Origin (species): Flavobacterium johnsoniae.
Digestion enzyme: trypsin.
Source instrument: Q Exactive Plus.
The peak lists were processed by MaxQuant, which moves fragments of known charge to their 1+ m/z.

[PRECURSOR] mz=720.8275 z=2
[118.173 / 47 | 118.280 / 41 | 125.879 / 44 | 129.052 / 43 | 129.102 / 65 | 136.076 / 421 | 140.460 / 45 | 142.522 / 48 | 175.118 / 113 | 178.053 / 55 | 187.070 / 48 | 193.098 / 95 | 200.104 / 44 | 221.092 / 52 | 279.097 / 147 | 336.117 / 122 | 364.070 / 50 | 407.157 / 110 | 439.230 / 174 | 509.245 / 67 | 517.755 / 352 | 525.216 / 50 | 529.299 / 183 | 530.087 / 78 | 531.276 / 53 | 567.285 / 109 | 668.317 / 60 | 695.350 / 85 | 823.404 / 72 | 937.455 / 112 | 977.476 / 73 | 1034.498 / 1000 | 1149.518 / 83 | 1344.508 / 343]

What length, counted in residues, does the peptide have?
Residues: 12.

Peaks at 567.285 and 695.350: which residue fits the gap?
Taking the difference yields 128.065, in agreement with glutamine (Q), residue mass 128.059.

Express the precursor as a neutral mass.
1439.640 Da, from (m/z − 1.00728) × 2.

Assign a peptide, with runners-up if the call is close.
AGYDPNQQQYTR
Probability: 0.99

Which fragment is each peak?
{"Imm-Y": 136.076, "y1": 175.118, "int GY-CO": 193.098, "int GY": 221.092, "int YD": 279.097, "int GYD": 336.117, "b4": 407.157, "y3": 439.230, "y8-NH3 2+": 509.245, "y8 2+": 517.755, "y4": 567.285, "y5": 695.350, "y6": 823.404, "y7": 937.455, "y8": 1034.498, "y9": 1149.518}

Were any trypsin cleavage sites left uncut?
None were missed.

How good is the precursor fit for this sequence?
The calculated m/z is 720.8288, so the error is -1.7 ppm.

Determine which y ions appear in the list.
y1, y3, y4, y5, y6, y7, y8 and y9.

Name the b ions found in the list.
b4.